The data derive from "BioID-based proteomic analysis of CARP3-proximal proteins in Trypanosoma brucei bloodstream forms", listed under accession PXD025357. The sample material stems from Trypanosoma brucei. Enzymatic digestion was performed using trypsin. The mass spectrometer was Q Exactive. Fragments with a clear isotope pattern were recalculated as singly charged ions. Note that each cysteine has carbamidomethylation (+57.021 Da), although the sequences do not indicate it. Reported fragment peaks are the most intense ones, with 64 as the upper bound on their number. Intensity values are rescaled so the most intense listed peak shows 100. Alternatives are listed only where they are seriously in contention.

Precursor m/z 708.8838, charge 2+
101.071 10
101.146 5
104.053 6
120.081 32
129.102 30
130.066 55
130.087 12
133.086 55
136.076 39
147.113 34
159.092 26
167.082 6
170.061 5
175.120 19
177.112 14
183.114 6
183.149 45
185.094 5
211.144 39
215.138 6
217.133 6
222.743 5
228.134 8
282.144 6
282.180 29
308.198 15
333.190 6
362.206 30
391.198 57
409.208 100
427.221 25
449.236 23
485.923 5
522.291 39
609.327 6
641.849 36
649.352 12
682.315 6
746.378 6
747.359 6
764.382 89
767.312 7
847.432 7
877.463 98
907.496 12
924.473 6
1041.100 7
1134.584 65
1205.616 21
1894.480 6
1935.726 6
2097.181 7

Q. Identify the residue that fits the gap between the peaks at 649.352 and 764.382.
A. Gap of 115.030 observed, consistent with residue mass 115.027 for aspartate (D).

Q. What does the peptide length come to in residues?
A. 13 amino acid residues.

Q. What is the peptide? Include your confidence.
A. (-17.03)-QLTTLIDTVSSQK (high)

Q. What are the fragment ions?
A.
| m/z | ion |
|---|---|
| 101.071 | imm(Q) |
| 129.102 | y1-H2O+ |
| 130.087 | y1-NH3+ |
| 147.113 | y1+ |
| 362.206 | y3+ |
| 409.208 | b4-H2O+ |
| 427.221 | b4+ |
| 449.236 | y4+ |
| 522.291 | b5-H2O+ |
| 649.352 | y6+ |
| 746.378 | y7-H2O+ |
| 747.359 | y7-NH3+ |
| 764.382 | y7+ |
| 877.463 | y8+ |

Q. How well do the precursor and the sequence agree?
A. Using the theoretical m/z of 708.8827, one obtains an error of +1.6 ppm.

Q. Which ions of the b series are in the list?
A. b4.

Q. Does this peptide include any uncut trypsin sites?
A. Count: 0.